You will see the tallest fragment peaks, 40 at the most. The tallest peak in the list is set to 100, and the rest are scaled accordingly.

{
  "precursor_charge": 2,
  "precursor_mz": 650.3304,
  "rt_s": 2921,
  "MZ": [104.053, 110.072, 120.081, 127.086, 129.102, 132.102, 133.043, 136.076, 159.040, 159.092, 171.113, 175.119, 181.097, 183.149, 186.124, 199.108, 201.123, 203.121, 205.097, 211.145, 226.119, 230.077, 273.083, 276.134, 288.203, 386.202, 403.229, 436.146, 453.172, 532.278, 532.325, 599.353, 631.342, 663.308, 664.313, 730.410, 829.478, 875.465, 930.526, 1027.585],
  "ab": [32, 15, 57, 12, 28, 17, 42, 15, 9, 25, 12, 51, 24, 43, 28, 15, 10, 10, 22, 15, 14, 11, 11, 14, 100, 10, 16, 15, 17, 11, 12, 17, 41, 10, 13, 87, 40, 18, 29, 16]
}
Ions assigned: 175.119 y1, 288.203 y2, 403.229 y3, 532.278 y4, 631.342 y5, 730.410 y6, 829.478 y7, 930.526 y8, 1027.585 y9, 159.040 b1, 273.083 b2, 386.202 y3-NH3, 453.172 b4-H2O, 171.113 internal PT-CO, 181.097 internal PT-H2O, 199.108 internal PT, 201.123 internal TV
Rank 1: [Carbamyl]-DNPTVVVEDLR
Chance of being right: 0.99
Competing matches: nothing close
Error: -0.3 ppm; Bond coverage: 10 of 10; From protein: Arf-GAP with coiled-coil, ANK repeat and PH domain-containing protein 2 (ACAP2, Q15057); Location: 304-314; Order not fixed by the main ion series: none

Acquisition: organism=Homo sapiens. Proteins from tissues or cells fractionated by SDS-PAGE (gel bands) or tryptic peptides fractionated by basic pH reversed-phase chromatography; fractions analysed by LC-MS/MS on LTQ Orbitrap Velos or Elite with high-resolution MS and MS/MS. Sample conditions: clinical group: histologically normal; time: adult; material: monocytes; extract: basic reversed-phase peptide fractionation; method: basic reversed-phase fractionation, LTQ Orbitrap Velos; fraction: 24. Protease: trypsin. Fragmentation type: HCD.